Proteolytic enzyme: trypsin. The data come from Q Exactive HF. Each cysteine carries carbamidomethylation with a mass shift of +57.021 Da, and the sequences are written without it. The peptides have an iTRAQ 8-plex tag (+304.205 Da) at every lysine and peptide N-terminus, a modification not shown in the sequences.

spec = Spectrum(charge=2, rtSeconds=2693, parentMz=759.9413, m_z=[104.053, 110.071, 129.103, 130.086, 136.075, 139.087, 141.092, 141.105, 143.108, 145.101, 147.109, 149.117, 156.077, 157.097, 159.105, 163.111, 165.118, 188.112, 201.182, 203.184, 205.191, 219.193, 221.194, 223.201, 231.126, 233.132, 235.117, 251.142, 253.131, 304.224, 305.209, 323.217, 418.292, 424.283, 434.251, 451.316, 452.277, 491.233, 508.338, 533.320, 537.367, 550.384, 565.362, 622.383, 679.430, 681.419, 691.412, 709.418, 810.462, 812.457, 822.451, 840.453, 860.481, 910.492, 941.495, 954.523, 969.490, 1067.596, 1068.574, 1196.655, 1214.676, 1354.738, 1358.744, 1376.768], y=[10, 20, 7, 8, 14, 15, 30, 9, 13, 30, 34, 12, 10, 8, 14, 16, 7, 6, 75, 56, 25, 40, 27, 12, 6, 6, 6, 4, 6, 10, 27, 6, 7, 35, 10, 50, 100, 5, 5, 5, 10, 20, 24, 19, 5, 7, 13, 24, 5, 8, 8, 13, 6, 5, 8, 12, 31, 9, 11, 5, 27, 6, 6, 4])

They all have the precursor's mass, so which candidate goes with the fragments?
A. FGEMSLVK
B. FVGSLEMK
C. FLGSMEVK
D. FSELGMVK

FLGSMEVK, choice C. Count of matched b and y ions: 6 for A, 4 for B, 13 for C and 7 for D.

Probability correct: 99%
Fragment matches: 104.053 imm. M, 305.209 intact tag, 424.283 a1, 451.316 y1, 452.277 b1, 537.367 a2, 550.384 y2, 565.362 b2, 622.383 b3, 679.430 y3, 681.419 a4, 691.412 b4-H2O, 709.418 b4, 810.462 y4, 812.457 a5, 822.451 b5-H2O, 840.453 b5, 954.523 y6, 969.490 b6, 1067.596 y7, 1068.574 b7